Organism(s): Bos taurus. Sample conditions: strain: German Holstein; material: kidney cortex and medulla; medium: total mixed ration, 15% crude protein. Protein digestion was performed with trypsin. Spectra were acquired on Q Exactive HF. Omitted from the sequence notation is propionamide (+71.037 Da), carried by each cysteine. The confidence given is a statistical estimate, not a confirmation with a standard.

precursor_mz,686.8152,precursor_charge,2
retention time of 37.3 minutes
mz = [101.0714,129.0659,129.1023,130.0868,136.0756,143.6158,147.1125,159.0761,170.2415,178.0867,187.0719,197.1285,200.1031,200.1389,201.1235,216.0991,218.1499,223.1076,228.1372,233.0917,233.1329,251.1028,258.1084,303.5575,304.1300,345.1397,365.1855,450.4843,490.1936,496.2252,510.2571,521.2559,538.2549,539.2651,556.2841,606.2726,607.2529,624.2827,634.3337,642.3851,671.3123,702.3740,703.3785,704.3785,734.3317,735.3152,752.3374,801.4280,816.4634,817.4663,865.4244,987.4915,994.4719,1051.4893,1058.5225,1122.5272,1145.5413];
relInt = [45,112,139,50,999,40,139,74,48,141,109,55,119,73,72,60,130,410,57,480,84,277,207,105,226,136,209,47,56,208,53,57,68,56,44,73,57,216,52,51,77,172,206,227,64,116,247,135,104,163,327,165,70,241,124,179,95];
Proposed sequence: YSAGELQQMM(ox)AK
ID confidence: 95%
Also possible: YSAGELQQM(ox)MAK [5%]
PTMs: oxidation on M10; Elemental formula: C57H93N15O20S2; Taxon: Bos taurus; Neutral mass: 1371.616 Da; Order not shown by the fragments: Y1-S2
Peak identities (first sequence): 101.07 -> immonium Q, 129.07 -> int(AG), 129.10 -> y1-H2O, 130.09 -> y1-NH3, 136.08 -> immonium Y, 147.11 -> y1, 159.08 -> int(SA), 187.07 -> int(GE), 200.14 -> y2-H2O, 201.12 -> y2-NH3, 216.10 -> int(SAG), 218.15 -> y2, 223.11 -> a2, 233.09 -> b2-H2O, 251.10 -> b2, 258.11 -> int(AGE), 304.13 -> b3-H2O, 345.14 -> int(SAGE), 365.19 -> y3, 490.19 -> b5-H2O, 496.23 -> y4, 607.25 -> y5-NH3, 624.28 -> y5, 735.32 -> y6-NH3, 752.34 -> y6, 801.43 -> y7-CH4SO, 865.42 -> y7, 987.49 -> y9-CH4SO, 994.47 -> y8, 1051.49 -> y9, 1058.52 -> y10-CH4SO, 1122.53 -> y10